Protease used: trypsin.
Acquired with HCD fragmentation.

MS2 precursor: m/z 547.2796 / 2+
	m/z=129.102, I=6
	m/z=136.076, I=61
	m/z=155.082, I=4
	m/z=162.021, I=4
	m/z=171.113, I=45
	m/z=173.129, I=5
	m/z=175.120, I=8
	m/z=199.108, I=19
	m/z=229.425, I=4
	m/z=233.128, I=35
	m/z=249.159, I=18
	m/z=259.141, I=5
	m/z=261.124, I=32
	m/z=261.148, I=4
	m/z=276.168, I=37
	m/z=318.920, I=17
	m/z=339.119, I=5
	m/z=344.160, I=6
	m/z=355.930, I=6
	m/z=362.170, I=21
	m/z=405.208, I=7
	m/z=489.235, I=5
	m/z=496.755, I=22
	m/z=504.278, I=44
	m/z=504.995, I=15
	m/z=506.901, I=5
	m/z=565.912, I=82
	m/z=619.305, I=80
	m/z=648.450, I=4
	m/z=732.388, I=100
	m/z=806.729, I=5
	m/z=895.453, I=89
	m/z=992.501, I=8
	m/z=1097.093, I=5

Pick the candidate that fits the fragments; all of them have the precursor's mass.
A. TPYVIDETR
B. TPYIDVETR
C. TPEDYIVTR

B, which is TPYIDVETR.

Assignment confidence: 0.99
Annotated peaks: y1 = 175.120, y2 = 276.168, y3 = 405.208, y4 = 504.278, y5 = 619.305, y6 = 732.388, y7 = 895.453, y8 = 992.501, y8++ = 496.755, b2 = 199.108, b3 = 362.170, y2-NH3 = 259.141, b3-H2O = 344.160, a2 = 171.113, internal PY-CO = 233.128, internal PY = 261.124, internal PYID = 489.235, Imm-Y = 136.076